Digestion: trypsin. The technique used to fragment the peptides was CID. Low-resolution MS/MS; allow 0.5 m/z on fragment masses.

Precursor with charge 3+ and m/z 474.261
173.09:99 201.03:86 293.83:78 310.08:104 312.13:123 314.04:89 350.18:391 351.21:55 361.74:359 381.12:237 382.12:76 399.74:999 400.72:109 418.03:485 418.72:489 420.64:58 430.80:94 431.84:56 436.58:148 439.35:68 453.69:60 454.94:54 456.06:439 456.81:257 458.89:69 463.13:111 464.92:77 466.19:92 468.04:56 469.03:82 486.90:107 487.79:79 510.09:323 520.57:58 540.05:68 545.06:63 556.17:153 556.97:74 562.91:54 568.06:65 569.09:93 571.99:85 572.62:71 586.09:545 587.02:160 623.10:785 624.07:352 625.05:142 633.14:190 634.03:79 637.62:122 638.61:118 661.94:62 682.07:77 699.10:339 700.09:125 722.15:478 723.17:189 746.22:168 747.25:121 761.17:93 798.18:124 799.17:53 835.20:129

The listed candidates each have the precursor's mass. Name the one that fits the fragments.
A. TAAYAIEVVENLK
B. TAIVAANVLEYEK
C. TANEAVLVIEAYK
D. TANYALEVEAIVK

C
b and y ions with a match: 3 for A, 5 for B, 17 for C and 5 for D.

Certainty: 0.99
Peaks accounted for: 310.08 = y2; 312.13 = y5++; 350.18 = b7++; 361.74 = y6++; 381.12 = y3; 382.12 = y3 isotope; 399.74 = b8++; 418.72 = y7++; 456.06 = b9++; 469.03 = b5-H2O; 486.90 = b5; 510.09 = y4; 520.57 = b10++; 556.17 = b11++; 586.09 = b6; 587.02 = b6 isotope; 623.10 = y5; 624.07 = y5 isotope; 637.62 = b12++; 699.10 = b7; 700.09 = b7 isotope; 722.15 = y6; 723.17 = y6 isotope; 798.18 = b8; 799.17 = b8 isotope; 835.20 = y7